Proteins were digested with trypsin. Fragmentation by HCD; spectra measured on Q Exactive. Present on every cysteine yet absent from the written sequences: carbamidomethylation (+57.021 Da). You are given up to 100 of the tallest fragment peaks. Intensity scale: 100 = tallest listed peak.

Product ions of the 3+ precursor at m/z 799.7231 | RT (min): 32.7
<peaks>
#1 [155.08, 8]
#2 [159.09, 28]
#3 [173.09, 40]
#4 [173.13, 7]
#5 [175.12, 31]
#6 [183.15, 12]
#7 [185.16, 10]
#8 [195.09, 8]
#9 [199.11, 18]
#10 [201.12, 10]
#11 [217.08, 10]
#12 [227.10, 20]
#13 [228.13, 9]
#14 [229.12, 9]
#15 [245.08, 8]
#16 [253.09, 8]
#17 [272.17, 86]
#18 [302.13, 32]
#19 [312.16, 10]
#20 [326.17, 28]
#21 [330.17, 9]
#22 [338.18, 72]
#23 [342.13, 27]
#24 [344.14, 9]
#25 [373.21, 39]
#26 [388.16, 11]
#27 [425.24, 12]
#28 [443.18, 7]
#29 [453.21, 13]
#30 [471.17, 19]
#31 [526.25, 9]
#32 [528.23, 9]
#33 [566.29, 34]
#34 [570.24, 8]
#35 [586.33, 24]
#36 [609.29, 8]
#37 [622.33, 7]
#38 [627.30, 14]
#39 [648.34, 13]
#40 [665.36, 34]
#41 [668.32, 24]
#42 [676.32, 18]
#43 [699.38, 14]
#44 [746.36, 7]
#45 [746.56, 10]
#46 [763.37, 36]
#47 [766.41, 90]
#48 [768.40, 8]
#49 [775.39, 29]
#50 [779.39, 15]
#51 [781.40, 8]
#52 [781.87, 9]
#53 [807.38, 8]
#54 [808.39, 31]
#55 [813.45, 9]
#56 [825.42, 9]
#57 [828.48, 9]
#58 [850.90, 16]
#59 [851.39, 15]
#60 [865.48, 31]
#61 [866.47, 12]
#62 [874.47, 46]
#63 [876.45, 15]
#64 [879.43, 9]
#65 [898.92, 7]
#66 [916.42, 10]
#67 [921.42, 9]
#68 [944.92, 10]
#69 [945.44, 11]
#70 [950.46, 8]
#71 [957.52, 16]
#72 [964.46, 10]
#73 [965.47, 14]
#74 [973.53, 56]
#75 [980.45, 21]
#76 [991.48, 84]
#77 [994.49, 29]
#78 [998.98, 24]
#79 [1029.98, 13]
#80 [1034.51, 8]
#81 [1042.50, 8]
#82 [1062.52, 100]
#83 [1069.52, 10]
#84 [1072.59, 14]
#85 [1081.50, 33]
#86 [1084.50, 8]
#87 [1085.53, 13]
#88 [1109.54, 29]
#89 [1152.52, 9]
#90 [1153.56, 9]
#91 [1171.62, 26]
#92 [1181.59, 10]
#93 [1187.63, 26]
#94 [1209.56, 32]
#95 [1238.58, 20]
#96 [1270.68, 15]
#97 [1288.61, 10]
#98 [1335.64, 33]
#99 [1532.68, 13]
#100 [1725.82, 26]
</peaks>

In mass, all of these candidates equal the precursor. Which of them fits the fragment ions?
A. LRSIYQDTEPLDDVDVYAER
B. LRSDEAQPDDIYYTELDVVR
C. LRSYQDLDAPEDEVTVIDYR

The answer is C.

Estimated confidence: 99%
Peak annotations: y1 at 175.12 | internal-EVT-H2O at 312.16 | internal-EVT at 330.17 | y2 at 338.18 | internal-PED at 342.13 | internal-DLD at 344.14 | y3 at 453.21 | internal-PEDE at 471.17 | y4 at 566.29 | internal-PEDEV at 570.24 | b5 at 648.34 | y5 at 665.36 | y11 2+ at 668.32 | b6 at 763.37 | y6 at 766.41 | b14-H2O 2+ at 807.38 | y7 at 865.48 | b7 at 876.45 | b17-NH3 2+ at 964.46 | b8 at 991.48 | b9 at 1062.52 | y9 at 1109.54 | y10 at 1238.58 | b11 at 1288.61 | y11 at 1335.64 | b13 at 1532.68
Probable co-eluting peptide: DSPLDVVVVNDSGGVK [z=2] - b5 at 528.23 | b6 at 627.30 | y7 at 676.32 | y8 at 775.39 | y10 at 973.53 | y11 at 1072.59